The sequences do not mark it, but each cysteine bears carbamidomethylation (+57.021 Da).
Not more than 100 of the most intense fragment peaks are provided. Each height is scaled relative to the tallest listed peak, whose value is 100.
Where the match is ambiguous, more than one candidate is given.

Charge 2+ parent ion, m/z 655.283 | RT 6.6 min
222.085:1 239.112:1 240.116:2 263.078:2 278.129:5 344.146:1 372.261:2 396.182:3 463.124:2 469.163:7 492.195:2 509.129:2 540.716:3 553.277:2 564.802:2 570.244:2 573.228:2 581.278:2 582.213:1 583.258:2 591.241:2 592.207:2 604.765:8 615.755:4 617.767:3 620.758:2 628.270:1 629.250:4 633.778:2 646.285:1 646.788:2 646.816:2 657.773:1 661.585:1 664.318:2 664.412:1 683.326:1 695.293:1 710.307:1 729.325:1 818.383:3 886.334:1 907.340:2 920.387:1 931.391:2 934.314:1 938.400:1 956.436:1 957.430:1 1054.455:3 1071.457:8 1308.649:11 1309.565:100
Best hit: THDDIVHDDDK, 0.99
Elemental formula: C53H80N16O23
Share of listed intensity explained: 62%
Organism: Saccharomyces cerevisiae
Peak annotations:
| m/z | ion |
|---|---|
| 1309.565 | precursor |
| 1071.457 | y9 |
| 604.765 | y10^2+ |
| 469.163 | b4 |
| 629.250 | y5 |
| 818.383 | b7 |
| 573.228 | b10-18^2+ |
| 492.195 | y4 |
| 956.436 | y8 |
| 239.112 | b2 |
| 646.285 | precursor-18^2+ |
| 710.307 | y6-18 |

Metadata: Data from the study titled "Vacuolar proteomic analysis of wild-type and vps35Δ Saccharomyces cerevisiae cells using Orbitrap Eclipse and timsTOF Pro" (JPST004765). The sample comes from Saccharomyces cerevisiae. Experimental condition: strain: BY4741; material: isolated vacuoles; genotype: wild type; time: stationary phase. Digestion protease: trypsin.